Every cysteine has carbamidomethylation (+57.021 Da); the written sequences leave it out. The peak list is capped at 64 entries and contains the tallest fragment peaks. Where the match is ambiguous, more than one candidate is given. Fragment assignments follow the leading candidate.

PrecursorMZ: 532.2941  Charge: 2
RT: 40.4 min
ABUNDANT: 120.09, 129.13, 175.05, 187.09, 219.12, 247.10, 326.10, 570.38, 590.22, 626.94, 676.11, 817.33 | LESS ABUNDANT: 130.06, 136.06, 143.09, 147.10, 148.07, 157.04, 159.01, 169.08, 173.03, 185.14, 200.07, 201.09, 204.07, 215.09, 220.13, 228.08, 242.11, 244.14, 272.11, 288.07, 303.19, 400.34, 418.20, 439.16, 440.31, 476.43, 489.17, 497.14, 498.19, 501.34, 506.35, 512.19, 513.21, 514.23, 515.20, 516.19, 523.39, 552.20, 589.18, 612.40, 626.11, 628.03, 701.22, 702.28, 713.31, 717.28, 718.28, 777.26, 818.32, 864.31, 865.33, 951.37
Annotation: y1 (147.10), y2 (204.07), y3 (303.19), y4 (418.20), y5 (489.17), y6 (590.22), y7 (718.28), y8 (817.33), b2 (247.10), y1-H2O (129.13), y2-NH3 (187.09), a2 (219.12), prec-H2O^2 (523.39), y8 isotope (818.32)
Best candidate: FVVQTADVGK
Estimated confidence: confident, 99%
Could also be: n/a
Modified residues: none; Formula: C48H78N12O15; Theoretical neutral mass: 1062.5710 Da; Precursor mass error: +2.5 ppm; Bond coverage: 8 of 9; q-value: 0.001; Measured neutral mass: 1062.574 Da; Stretches of unproven order: F1-V2

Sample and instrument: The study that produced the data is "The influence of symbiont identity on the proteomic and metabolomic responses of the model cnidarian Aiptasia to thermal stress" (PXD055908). This one is from Exaiptasia diaphana. Proteolytic enzyme: trypsin. Mass spectrometer: Orbitrap Fusion Lumos. Fragmentation method: HCD. Expect fragment mass errors of up to 0.5 m/z.